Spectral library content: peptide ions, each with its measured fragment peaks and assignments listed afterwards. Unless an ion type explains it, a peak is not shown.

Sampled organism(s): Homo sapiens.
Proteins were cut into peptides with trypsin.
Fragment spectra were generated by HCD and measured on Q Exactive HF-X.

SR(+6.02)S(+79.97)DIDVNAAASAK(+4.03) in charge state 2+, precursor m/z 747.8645
222.176|11 (y2+)
250.161|5 (b2+)
309.207|16 (y3+)
380.246|10 (y4+)
434.213|6 (b4-H3PO4+)
451.282|6 (y5+)
473.738|6 (b9-H3PO4++)
487.210|6 (b8++)
522.727|14 (b9++)
532.184|7 (b4+)
558.243|7 (b10++)
662.321|7 (b6-H3PO4+)
698.877|100 (parent-H3PO4++)
735.434|10 (y8+)
738.856|13 (parent-H2O++)
760.300|12 (b6+)
850.453|6 (y9+)
859.370|7 (b7+)
973.407|7 (b8+)
1017.500|7 (b10-H3PO4+)
1044.445|8 (b9+)
1088.538|7 (b11-H3PO4+)
1115.481|9 (b10+)
1186.521|7 (b11+)
1246.601|5 (b13-H3PO4+)
1255.550|6 (b12-H2O+)
Certainty: 95%
Other possibilities: S(+79.97)R(+6.02)SDIDVNAAASAK(+4.03), probability 5%